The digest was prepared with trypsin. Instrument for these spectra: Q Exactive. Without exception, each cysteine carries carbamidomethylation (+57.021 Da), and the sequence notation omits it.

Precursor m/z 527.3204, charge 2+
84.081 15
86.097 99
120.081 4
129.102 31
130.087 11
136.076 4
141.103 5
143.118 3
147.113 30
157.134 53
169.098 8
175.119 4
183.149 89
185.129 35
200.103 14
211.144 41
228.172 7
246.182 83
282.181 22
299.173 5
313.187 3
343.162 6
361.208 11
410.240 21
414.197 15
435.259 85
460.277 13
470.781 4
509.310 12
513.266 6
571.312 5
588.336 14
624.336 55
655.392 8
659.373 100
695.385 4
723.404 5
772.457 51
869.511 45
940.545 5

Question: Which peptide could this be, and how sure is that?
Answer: IAPLAQVDVK
Certainty: high
Also possible: nothing close

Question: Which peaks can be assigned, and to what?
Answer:
| m/z | ion |
|---|---|
| 659.373 | y6 |
| 86.097 | immonium L/I |
| 183.149 | internal PL-CO |
| 435.259 | y8 2+ |
| 246.182 | y2 |
| 624.336 | internal PLAQVD |
| 157.134 | a2 |
| 772.457 | y7 |
| 869.511 | y8 |
| 211.144 | internal PL |
| 185.129 | b2 |
| 129.102 | y1-H2O |
| 147.113 | y1 |
| 282.181 | b3 |
| 410.240 | internal PLAQ |
| 84.081 | immonium K-NH3 |
| 414.197 | internal AQVD |
| 200.103 | internal AQ |
| 588.336 | y5 |
| 460.277 | y4 |
| 509.310 | internal PLAQV |
| 361.208 | y3 |
| 130.087 | y1-NH3 |
| 169.098 | internal AP |
| 228.172 | y2-H2O |
| 343.162 | internal QVD |
| 940.545 | y9 |
| 571.312 | y5-NH3 |
| 141.103 | internal AP-CO |
| 299.173 | internal AQV |
| 470.781 | y9 2+ |
| 313.187 | internal LAQ |